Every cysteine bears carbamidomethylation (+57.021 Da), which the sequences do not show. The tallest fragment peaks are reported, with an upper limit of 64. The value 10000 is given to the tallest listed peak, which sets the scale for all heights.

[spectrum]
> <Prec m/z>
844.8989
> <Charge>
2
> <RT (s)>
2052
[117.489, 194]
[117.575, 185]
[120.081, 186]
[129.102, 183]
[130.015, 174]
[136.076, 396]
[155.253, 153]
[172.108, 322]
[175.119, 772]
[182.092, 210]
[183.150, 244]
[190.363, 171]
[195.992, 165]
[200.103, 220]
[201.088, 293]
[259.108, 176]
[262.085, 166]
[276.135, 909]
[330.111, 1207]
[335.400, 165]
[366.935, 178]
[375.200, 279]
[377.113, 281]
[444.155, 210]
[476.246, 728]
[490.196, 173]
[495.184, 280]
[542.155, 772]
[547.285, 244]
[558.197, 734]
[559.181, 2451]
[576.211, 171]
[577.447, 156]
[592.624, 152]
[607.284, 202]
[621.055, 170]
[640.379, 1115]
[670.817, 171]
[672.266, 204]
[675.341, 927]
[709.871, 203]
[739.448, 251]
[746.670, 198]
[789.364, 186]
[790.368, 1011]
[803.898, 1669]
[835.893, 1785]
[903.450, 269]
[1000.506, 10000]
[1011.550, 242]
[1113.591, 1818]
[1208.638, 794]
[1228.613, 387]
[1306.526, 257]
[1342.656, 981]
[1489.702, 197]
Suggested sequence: QAM(ox)NDLPIDQATAER [firm]
Mods: oxidation on M3
Chemical formula: C68H113N21O27S
Share of listed intensity explained: 72%
Bonds covered: 12 of 14
From protein: Heme oxygenase 1 (pbsA1, P72849)
Position in protein: 173-187
Protein's organism: Synechocystis sp.
Order not fixed by the main ion series: Q1-A2, A13-E14
Interpreted peaks:
mz,ion
172.11,a2
175.12,y1
182.09,b2-H2O
200.10,b2
201.09,AE internal
262.09,M(ox)N internal
330.11,b3-NH3
375.20,y3
377.11,M(ox)ND internal
444.16,b4-NH3
476.25,y4
490.20,M(ox)NDL internal
547.29,y5
558.20,b5-H2O
559.18,b5-NH3
576.21,b5
672.27,b6-NH3
675.34,y6
790.37,y7
835.89,parent-H2O^2
903.45,y8
1000.51,y9
1113.59,y10
1228.61,y11
1342.66,y12
1489.70,y13

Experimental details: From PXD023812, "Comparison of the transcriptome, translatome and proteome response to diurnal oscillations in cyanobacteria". The sample is from Synechocystis sp. PCC 6803 substr. GT-I. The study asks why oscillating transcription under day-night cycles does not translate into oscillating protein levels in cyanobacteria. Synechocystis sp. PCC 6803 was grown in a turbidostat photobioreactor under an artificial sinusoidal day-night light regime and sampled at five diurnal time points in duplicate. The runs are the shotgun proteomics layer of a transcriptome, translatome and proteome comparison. Recorded for this sample: strain: PCC 6803 substrain GT-I; material: cells; medium: BG-11; setting: turbidostat photobioreactor, artificial day-night light regime, 7% CO2. Proteolysis was carried out with trypsin. For these measurements the instrument was Q Exactive HF and fragmentation was done by HCD.